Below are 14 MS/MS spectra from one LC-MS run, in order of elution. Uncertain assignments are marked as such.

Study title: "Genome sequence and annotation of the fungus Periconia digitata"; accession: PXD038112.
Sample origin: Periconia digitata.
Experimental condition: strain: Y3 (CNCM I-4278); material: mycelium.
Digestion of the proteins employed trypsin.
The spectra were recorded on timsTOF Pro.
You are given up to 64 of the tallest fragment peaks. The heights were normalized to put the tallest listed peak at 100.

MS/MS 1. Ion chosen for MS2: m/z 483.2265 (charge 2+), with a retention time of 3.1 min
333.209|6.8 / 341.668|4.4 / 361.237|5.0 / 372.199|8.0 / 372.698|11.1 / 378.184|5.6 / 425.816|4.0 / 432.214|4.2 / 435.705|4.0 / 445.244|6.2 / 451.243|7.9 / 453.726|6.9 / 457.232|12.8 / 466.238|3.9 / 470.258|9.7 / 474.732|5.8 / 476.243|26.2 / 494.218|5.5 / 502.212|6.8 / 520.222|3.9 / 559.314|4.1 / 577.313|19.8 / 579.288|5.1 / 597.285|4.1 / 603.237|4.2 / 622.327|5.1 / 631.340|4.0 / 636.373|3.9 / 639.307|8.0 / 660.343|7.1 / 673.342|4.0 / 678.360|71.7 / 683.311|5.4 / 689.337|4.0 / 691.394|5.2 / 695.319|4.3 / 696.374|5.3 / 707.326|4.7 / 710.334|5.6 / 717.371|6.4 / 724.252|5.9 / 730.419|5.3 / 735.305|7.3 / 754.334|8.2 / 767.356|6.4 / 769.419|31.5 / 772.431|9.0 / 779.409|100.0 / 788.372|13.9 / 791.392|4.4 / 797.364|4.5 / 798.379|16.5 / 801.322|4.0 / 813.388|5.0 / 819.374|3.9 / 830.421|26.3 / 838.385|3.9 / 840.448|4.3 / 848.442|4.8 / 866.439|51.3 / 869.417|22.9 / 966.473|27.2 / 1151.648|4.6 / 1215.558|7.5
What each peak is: none
Match: no peptide assigned

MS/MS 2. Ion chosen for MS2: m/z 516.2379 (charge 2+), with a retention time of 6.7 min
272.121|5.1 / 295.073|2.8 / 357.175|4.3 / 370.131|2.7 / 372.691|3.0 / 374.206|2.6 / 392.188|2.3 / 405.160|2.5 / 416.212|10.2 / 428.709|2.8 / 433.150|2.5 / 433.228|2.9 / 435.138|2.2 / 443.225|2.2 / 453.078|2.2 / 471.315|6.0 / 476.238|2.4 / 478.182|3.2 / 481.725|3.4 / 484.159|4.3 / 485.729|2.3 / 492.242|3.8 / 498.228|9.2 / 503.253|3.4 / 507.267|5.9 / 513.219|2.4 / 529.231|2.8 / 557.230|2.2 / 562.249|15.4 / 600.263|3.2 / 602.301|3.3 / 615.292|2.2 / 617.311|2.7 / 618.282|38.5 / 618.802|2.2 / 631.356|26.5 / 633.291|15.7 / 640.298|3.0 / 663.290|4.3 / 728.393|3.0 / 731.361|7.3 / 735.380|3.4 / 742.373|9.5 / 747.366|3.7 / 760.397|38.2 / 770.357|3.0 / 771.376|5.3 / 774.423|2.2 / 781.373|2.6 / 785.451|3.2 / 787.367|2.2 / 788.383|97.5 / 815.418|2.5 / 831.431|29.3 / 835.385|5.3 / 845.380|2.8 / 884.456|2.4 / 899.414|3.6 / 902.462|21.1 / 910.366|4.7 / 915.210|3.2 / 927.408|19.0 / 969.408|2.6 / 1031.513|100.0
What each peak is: [(503.253, "y(4)"), (618.282, "y(5) +D"), (731.361, "y(6) +L"), (788.383, "y(7) +G"), (600.263, "y(5)-H2O"), (357.175, "y(6)-H2O 2+"), (899.414, "y(8)-H2O")]
Match: NEGLDEQAR, probability 98%

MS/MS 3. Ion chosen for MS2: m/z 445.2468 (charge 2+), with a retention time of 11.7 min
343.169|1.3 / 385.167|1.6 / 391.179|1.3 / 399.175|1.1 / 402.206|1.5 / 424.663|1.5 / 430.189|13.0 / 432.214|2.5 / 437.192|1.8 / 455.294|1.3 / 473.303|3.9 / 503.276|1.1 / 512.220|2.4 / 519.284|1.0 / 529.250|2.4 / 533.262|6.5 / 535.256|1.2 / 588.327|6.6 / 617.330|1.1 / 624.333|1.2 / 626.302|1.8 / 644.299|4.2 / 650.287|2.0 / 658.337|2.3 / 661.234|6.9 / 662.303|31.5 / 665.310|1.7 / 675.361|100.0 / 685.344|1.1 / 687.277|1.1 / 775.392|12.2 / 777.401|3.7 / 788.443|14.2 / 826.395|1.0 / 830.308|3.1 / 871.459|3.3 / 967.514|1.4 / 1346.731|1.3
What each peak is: [(473.303, "y(4)"), (588.327, "y(5) +D"), (675.361, "y(6) +S"), (788.443, "y(7) +I"), (455.294, "y(4)-H2O"), (658.337, "y(6)-NH3"), (626.302, "b(6)-H2O")]
Match: TISDQVVK, probability 75%

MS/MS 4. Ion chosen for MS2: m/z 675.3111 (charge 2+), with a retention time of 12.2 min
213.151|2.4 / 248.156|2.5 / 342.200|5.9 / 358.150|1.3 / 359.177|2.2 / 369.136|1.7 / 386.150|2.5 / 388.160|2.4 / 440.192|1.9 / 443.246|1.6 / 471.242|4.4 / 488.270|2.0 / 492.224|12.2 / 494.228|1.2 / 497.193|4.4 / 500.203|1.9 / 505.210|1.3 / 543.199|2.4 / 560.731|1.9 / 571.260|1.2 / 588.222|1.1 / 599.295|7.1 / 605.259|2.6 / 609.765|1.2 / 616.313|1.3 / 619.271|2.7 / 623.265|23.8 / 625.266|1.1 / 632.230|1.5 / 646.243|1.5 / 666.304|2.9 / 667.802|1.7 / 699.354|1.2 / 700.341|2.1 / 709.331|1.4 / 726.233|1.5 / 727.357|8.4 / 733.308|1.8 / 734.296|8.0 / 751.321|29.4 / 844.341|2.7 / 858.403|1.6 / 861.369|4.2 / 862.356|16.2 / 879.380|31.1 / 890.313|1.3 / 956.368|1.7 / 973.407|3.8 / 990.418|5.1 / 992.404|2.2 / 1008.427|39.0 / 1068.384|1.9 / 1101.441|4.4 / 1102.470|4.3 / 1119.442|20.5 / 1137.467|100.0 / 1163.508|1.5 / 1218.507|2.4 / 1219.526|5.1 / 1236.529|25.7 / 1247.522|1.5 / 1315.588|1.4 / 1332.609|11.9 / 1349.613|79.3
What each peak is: [(248.156, "y(2) +TK"), (492.224, "y(4) +DE"), (623.265, "y(5) +M"), (751.321, "y(6) +Q"), (879.380, "y(7) +Q"), (440.192, "y(7) 2+"), (1008.427, "y(8) +E"), (1137.467, "y(9) +E"), (1236.529, "y(10) +V"), (342.200, "b(3) +LVE"), (471.242, "b(4) +E"), (599.295, "b(5) +Q"), (727.357, "b(6) +Q"), (858.403, "b(7) +M"), (973.407, "b(8) +D"), (1102.470, "b(9) +E"), (605.259, "y(5)-H2O"), (733.308, "y(6)-H2O"), (734.296, "y(6)-NH3"), (861.369, "y(7)-H2O"), (862.356, "y(7)-NH3"), (990.418, "y(8)-H2O"), (1119.442, "y(9)-H2O"), (560.731, "y(9)-NH3 2+"), (1218.507, "y(10)-H2O"), (1219.526, "y(10)-NH3"), (609.765, "y(10)-H2O 2+"), (443.246, "a(4)"), (666.304, "precursor-H2O 2+"), (1349.613, "precursor"), (388.160, "int QQM")]
Match: LVEEQQMDETK, probability 99%

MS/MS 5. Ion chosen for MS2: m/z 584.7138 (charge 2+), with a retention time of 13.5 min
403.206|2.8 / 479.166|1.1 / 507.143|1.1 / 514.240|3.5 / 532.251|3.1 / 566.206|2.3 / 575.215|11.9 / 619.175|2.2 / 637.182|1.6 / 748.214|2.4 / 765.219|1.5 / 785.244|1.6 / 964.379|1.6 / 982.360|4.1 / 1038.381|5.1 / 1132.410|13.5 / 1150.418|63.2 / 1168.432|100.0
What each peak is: none
Match: no reliable match

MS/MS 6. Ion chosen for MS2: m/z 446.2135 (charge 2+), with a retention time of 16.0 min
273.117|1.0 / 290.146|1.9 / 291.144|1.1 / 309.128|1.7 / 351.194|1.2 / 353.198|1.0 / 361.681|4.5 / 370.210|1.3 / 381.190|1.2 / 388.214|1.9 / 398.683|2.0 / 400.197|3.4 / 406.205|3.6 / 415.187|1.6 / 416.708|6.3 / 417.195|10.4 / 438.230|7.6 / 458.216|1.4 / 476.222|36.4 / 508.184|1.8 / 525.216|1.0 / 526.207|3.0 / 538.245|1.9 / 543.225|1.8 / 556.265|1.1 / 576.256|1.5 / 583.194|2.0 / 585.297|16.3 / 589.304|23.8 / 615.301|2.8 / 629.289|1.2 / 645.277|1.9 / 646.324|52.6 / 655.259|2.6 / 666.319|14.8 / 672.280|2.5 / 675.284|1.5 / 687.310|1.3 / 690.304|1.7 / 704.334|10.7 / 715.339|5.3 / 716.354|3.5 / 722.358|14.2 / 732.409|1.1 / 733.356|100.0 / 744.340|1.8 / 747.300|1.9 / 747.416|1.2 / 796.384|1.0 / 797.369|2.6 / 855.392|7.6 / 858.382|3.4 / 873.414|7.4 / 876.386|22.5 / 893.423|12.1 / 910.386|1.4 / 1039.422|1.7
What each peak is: [(290.146, "y(2) +DR"), (476.222, "y(3) +W"), (589.304, "y(4) +L"), (646.324, "y(5) +G"), (733.356, "y(6) +S"), (273.117, "y(2)-NH3"), (458.216, "y(3)-H2O"), (715.339, "y(6)-H2O")]
Match: GTSGLWDR, probability 99%

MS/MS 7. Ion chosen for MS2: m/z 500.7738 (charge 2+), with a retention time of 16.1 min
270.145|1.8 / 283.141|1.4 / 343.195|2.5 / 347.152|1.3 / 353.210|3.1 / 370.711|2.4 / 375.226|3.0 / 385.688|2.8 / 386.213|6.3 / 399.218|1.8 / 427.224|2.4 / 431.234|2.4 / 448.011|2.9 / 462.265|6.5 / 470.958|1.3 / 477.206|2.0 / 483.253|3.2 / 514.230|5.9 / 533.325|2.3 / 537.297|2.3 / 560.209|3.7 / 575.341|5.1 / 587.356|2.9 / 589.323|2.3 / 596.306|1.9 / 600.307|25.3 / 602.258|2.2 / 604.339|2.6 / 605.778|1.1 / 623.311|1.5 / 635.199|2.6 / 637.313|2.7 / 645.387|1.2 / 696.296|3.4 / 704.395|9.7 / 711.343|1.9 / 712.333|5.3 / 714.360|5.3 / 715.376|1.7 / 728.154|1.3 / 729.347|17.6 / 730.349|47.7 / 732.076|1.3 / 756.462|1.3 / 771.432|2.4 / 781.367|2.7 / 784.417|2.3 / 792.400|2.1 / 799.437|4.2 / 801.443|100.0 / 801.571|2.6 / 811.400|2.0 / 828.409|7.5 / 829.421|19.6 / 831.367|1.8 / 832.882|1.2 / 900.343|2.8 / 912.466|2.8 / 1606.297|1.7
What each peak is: [(462.265, "y(4)"), (575.341, "y(5) +L"), (704.395, "y(6) +E"), (801.443, "y(7) +P"), (784.417, "y(7)-NH3"), (912.466, "y(8)-NH3")]
Match: AQPELSSLR, probability 70%

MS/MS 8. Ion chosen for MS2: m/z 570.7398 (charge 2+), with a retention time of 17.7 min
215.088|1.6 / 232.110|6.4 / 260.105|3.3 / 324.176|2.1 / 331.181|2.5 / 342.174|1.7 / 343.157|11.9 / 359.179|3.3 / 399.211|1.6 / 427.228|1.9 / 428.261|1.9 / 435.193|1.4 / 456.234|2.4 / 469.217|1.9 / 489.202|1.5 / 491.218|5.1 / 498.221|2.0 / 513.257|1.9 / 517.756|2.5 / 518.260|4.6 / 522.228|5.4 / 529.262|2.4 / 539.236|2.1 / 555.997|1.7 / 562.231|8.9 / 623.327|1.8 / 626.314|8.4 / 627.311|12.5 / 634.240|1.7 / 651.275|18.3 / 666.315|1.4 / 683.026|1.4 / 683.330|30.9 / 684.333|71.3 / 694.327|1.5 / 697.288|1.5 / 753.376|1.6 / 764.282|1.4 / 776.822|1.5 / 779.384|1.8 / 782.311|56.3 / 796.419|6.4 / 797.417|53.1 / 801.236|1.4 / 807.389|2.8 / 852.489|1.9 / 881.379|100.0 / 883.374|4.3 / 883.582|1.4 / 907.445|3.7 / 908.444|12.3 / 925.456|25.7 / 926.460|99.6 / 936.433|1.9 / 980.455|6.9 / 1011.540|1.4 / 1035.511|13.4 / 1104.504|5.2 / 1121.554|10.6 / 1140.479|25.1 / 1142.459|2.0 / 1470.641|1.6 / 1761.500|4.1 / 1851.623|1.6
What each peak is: none
Match: no reliable match

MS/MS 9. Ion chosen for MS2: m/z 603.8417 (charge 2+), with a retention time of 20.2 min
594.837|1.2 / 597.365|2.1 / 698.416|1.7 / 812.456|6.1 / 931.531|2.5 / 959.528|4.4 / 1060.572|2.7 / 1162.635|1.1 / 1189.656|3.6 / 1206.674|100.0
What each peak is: [(597.365, "b(5)"), (698.416, "b(6) +T"), (812.456, "b(7) +N"), (959.528, "b(8) +F"), (1060.572, "b(9) +T"), (931.531, "a(8)"), (594.837, "precursor-H2O 2+"), (1206.674, "precursor")]
Match: LRDVITNFTK, probability 90%

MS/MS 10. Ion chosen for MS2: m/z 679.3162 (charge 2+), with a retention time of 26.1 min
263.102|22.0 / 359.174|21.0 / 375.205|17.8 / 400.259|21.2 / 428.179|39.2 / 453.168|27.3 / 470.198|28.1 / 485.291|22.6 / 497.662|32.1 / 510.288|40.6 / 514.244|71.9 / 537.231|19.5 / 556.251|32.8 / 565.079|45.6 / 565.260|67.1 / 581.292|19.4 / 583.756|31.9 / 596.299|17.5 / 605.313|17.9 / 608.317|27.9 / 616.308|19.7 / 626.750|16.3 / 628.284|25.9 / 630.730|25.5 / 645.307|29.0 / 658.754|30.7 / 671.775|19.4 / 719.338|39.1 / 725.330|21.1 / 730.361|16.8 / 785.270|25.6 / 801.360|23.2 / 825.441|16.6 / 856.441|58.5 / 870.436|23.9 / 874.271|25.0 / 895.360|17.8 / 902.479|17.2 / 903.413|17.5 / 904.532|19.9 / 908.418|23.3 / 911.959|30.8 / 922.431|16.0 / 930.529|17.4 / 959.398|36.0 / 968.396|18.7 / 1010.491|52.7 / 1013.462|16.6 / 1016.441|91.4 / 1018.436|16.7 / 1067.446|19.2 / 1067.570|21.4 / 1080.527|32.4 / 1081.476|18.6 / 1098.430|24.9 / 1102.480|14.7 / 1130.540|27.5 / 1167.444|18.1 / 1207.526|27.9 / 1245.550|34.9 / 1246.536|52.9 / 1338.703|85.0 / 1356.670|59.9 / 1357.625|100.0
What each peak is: [(616.308, "y(5)"), (730.361, "y(6) +N"), (959.398, "y(8) +DN"), (1016.441, "y(9) +G"), (565.260, "y(10) 2+ +L"), (514.244, "b(5)"), (628.284, "b(6) +N"), (556.251, "y(10)-H2O 2+"), (1357.625, "precursor")]
Match: IDLGDNNPEGWK, probability 65%

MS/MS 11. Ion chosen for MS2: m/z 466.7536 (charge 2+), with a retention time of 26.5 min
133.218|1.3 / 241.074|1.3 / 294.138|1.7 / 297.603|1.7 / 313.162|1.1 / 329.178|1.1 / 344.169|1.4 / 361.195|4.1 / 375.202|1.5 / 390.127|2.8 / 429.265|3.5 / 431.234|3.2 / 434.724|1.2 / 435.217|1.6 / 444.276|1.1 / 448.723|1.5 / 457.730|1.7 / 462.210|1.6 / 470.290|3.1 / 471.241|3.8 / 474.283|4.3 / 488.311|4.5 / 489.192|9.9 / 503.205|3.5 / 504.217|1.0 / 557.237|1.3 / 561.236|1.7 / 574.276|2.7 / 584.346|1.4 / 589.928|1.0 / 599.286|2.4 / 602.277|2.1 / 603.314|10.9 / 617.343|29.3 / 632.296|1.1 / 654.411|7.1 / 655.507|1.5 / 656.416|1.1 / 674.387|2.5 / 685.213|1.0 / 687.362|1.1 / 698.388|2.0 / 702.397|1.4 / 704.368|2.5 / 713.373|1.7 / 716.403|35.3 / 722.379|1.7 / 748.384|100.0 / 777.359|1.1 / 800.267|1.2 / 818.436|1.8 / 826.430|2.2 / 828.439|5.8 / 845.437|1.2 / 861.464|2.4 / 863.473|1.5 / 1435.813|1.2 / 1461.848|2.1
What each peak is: [(488.311, "y(4)"), (617.343, "y(5) +E"), (748.384, "y(6) +M"), (861.464, "y(7) +L"), (431.234, "y(7) 2+"), (470.290, "y(4)-H2O"), (390.127, "int MEE"), (471.241, "int EEVL"), (489.192, "int MEEV")]
Match: ALMEEVLK, probability 75%

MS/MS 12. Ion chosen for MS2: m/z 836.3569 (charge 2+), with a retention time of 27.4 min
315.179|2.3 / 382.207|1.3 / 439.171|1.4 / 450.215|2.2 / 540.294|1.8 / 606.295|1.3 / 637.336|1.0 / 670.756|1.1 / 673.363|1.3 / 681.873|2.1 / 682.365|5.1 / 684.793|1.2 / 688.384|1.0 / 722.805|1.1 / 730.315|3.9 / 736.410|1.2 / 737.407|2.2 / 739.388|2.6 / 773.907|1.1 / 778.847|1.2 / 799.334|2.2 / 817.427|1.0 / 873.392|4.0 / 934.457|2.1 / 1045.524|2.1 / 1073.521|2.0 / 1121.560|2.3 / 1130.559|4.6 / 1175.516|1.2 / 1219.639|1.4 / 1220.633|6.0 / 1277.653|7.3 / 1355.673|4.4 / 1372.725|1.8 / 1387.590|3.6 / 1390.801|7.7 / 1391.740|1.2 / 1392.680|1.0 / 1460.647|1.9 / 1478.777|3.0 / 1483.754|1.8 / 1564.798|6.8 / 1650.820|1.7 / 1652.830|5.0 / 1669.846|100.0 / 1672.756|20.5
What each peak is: [(873.392, "y(7)"), (1073.521, "y(9) +SL"), (730.315, "y(12) 2+ +PEC(+57.02)"), (778.847, "y(13) 2+ +P"), (799.334, "b(7)")]
Match: DPPEC(+57.02)SLPEDLDER, probability 65%

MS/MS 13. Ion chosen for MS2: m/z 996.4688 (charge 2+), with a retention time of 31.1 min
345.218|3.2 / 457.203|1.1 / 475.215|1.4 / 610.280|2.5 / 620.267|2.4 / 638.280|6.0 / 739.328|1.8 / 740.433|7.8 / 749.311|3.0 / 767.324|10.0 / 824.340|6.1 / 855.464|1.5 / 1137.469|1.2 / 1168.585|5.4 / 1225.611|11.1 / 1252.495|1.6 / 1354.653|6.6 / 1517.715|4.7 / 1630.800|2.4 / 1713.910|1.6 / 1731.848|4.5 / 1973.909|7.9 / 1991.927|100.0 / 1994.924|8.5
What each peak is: [(345.218, "y(3) +GIR"), (740.433, "y(7)"), (855.464, "y(8) +D"), (1168.585, "y(11) +PTD"), (1225.611, "y(12) +G"), (1354.653, "y(13) +E"), (1517.715, "y(14) +Y"), (1630.800, "y(15) +L"), (1731.848, "y(16) +T"), (475.215, "b(4)"), (638.280, "b(5) +Y"), (767.324, "b(6) +E"), (824.340, "b(7) +G"), (1137.469, "b(10) +PTD"), (1252.495, "b(11) +D"), (457.203, "b(4)-H2O"), (620.267, "b(5)-H2O"), (749.311, "b(6)-H2O"), (739.328, "a(6)"), (1991.927, "precursor")]
Match: METLYEGPTDDPNAIGIR, probability 99%

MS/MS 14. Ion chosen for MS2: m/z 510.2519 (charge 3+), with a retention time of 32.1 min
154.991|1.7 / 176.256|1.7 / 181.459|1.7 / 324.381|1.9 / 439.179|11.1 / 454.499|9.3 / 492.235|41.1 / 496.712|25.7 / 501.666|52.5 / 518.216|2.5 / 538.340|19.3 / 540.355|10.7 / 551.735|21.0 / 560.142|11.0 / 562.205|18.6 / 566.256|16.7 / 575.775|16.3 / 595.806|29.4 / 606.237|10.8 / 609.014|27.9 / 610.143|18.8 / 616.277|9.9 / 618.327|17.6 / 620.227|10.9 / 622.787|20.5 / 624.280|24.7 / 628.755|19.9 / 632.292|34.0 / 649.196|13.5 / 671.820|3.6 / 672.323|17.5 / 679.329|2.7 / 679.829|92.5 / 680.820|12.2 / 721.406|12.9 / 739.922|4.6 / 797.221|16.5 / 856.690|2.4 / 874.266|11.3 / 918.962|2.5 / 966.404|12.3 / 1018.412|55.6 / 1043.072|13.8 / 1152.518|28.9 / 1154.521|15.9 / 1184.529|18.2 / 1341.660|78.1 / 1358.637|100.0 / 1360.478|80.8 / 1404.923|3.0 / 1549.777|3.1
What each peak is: none
Match: no confident match